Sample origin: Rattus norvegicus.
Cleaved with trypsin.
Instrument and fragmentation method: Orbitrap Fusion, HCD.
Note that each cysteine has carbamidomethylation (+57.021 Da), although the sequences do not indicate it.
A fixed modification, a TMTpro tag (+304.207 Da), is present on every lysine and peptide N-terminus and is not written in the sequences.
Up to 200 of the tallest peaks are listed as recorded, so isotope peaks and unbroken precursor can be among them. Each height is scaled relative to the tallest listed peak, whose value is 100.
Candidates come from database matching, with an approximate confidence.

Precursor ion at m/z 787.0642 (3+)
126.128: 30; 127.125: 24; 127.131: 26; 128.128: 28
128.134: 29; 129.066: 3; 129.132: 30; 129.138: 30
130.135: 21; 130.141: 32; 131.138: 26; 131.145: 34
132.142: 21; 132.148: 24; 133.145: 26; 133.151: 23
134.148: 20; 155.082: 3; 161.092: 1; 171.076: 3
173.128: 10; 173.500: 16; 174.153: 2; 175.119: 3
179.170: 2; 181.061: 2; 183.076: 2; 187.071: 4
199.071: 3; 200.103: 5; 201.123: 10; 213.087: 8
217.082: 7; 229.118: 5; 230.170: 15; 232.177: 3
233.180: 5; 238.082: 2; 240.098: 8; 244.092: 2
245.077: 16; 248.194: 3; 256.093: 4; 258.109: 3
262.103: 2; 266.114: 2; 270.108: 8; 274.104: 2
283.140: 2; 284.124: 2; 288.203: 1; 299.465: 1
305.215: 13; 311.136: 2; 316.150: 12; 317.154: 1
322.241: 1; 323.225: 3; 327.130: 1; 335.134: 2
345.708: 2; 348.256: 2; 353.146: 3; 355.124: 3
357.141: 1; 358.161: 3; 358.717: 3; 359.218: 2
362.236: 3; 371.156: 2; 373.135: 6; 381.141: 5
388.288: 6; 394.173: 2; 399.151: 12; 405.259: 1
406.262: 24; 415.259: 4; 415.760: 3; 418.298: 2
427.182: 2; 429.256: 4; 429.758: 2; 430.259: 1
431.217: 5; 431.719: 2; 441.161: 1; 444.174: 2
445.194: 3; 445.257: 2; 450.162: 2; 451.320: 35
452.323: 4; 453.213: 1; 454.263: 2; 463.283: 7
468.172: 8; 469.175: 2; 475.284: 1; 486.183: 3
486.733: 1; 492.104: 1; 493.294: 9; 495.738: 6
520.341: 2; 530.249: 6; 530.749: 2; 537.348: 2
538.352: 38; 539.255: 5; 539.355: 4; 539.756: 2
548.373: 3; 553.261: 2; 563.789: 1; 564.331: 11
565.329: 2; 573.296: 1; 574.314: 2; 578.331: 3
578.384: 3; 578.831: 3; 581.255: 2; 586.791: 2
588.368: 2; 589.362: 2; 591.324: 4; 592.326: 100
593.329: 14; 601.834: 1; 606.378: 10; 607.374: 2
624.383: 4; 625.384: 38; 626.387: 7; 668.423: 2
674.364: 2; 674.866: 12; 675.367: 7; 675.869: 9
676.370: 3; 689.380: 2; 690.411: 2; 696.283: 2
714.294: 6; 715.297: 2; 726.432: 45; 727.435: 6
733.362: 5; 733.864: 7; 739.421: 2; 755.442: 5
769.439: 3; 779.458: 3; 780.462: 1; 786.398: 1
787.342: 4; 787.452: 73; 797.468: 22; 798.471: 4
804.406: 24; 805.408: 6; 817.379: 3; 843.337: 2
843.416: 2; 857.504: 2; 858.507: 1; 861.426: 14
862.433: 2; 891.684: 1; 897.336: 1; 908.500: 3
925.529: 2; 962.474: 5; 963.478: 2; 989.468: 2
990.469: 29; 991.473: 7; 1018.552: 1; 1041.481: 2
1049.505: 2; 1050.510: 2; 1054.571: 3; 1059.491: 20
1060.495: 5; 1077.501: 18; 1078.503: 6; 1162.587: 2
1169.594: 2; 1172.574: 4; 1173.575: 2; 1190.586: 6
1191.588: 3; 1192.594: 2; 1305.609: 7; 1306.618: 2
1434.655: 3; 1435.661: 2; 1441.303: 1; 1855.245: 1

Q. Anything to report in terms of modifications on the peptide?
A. The answer is no.

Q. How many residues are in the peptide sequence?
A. 17 residues in total.

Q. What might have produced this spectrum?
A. TGEPDGESLDEQATSSK
Certainty: 99%

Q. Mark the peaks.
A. y1+ 451.320 | y2+ 538.352 | y3+ 625.384 | y4+ 726.432 | y5+ 797.468 | y6+ 925.529 | y7+ 1054.571 | y8+ 1169.594 | b1+ 406.262 | b2+ 463.283 | b3+ 592.326 | b4+ 689.380 | b5+ 804.406 | b6+ 861.426 | b7+ 990.469 | b8+ 1077.501 | b9+ 1190.586 | b10+ 1305.609 | b11+ 1434.655 | y2-H2O+ 520.341 | y3-H2O+ 607.374 | y5-H2O+ 779.458 | y6-NH3+ 908.500 | y6-H2O++ 454.263 | b3-H2O+ 574.314 | b6-H2O+ 843.416 | b8-H2O+ 1059.491 | b9-H2O+ 1172.574 | a3+ 564.331 | a7+ 962.474 | a8+ 1049.505 | a9+ 1162.587 | internal SL-CO 173.128 | internal GE 187.071 | internal ES-H2O 199.071 | internal QA 200.103 | internal SL 201.123 | internal PD 213.087 | internal ES 217.082 | internal LD 229.118 | internal EQ-H2O 240.098 | internal DE 245.077 | internal GES-H2O 256.093 | internal EQ 258.109 | internal GEP-H2O 266.114 | internal PDG 270.108 | internal GES 274.104 | internal GEP 284.124 | internal SLD 316.150 | internal DEQ-H2O 355.124 | internal LDE 358.161 | internal DEQ 373.135 | internal GEPD 399.151 | internal DEQA 444.174 | internal ESLD 445.194 | internal PDGES 486.183 | cleaved tag 305.215 | tag reporter 126.128 | tag reporter 127.125 | tag reporter 127.131 | tag reporter 128.128 | tag reporter 128.134 | tag reporter 129.132 | tag reporter 129.138 | tag reporter 130.135 | tag reporter 130.141 | tag reporter 131.138 | tag reporter 131.145 | tag reporter 132.142 | tag reporter 132.148 | tag reporter 133.145 | tag reporter 133.151 | tag reporter 134.148 | internal SLD iso1 317.154 | y1+ iso1 452.323 | y2+ iso1 539.355 | a3+ iso1 565.329 | b3+ iso1 593.329 | y3+ iso1 626.387 | y4+ iso1 727.435 | y5-H2O+ iso1 780.462 | y5+ iso1 798.471 | b5+ iso1 805.408 | b6+ iso1 862.433 | a7+ iso1 963.478 | b7+ iso1 991.473 | a8+ iso1 1050.510 | b8-H2O+ iso1 1060.495 | b8+ iso1 1078.503 | b9-H2O+ iso1 1173.575 | b9+ iso1 1191.588 | b9+ iso2 1192.594 | b10+ iso1 1306.618 | b11+ iso1 1435.661

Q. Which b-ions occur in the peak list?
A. b1, b2, b3, b4, b5, b6, b7, b8, b9, b10 and b11.

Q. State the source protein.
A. CDC42 effector protein (Rho GTPase binding) 4 (Predicted), isoform CRA_a (Cdc42ep4, A0A8I5Y758), residues 57 to 73.